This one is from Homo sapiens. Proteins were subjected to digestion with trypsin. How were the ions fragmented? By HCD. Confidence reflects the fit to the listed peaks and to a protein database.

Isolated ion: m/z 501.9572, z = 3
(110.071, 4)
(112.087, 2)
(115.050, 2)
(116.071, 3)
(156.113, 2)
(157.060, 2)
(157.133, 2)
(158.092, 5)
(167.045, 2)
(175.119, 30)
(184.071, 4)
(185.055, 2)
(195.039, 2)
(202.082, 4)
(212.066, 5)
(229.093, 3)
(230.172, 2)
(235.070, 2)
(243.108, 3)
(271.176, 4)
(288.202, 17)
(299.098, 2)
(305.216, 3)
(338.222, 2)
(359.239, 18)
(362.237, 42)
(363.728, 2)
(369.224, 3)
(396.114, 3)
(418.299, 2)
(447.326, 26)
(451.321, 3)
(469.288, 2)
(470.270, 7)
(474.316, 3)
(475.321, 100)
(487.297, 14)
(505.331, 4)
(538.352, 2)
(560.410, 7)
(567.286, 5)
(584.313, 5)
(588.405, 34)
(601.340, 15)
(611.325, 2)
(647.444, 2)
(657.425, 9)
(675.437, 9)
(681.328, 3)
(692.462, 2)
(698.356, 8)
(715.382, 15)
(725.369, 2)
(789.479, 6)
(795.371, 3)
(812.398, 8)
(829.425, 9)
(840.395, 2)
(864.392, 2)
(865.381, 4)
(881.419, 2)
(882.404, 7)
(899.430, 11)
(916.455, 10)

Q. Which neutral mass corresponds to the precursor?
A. 1502.850 Da, the result of (m/z minus 1.00728) times 3.

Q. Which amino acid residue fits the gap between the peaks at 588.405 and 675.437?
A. Here the gap is 87.032, a match for serine (S) with its residue mass of 87.032.

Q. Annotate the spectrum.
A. y1 +R = 175.119 | y2 +L = 288.202 | y3 +A = 359.239 | y4 +Q = 487.297 | y5 +N = 601.340 | y6 +N = 715.382 | y7 +N = 829.425 | y8 +S = 916.455 | b1 +[TMTpro]-G = 362.237 | b2 +L = 475.321 | b3 +L = 588.405 | b4 +S = 675.437 | b5 +N = 789.479 | y1-NH3 = 158.092 | y2-NH3 = 271.176 | y4-H2O = 469.288 | y4-NH3 = 470.270 | y5-NH3 = 584.313 | y6-NH3 = 698.356 | y7-NH3 = 812.398 | y8-NH3 = 899.430 | b4-H2O = 657.425 | a2 = 447.326 | a3 = 560.410 | a4 = 647.444 | internal SN-H2O = 184.071 | internal SN = 202.082 | internal NN = 229.093 | internal NQ = 243.108 | imm(R-NH3) = 112.087 | cleaved tag = 305.216

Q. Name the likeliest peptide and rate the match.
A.
1. [TMTpro]-GLLSNNNQALR (high)

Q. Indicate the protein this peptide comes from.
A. Ras GTPase-activating protein-binding protein 1 (G3BP1, Q13283), residues 96 to 106.

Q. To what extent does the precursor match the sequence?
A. Error in ppm: +0.5 (calculated m/z 501.9569).